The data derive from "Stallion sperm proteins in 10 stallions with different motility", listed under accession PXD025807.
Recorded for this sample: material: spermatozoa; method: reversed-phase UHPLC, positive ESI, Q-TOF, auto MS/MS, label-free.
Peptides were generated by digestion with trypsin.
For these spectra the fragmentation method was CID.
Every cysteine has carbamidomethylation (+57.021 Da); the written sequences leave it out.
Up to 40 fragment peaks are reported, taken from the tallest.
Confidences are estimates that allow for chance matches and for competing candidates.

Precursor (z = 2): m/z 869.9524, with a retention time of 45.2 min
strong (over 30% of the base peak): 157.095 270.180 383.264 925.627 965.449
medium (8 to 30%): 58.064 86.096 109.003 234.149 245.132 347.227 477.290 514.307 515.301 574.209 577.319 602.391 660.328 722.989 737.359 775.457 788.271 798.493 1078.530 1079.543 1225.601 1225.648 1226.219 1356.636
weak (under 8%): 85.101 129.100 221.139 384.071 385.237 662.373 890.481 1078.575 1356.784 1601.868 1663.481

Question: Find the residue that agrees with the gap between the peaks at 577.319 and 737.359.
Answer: For a gap of 160.040, the match is cysteine (C) with carbamidomethylation, with residue mass 160.031.

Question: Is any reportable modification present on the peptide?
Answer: Yes, as follows: carbamylation on the N-terminus.

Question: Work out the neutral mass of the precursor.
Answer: 1737.890 Da, from (m/z − 1.00728) × 2.

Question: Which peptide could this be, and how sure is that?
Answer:
* [+43.0058]-ILLMFLDICTELSK [good]

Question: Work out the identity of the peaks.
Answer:
ion	m/z
y2	234.15
y3	347.23
y5	577.32
y6	737.36
y8	965.45
y9	1078.53
y10	1225.60
y11	1356.64
b1	157.10
b2	270.18
b3	383.26
b4	514.31
a1	129.10
int(LM)	245.13
immonium L/I	86.10

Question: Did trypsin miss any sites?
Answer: None were missed.

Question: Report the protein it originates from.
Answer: Sperm acrosome associated 9 (SPACA9, F6V308), residues 65 to 78.

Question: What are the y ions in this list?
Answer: y2, y3, y5, y6, y8, y9, y10 and y11.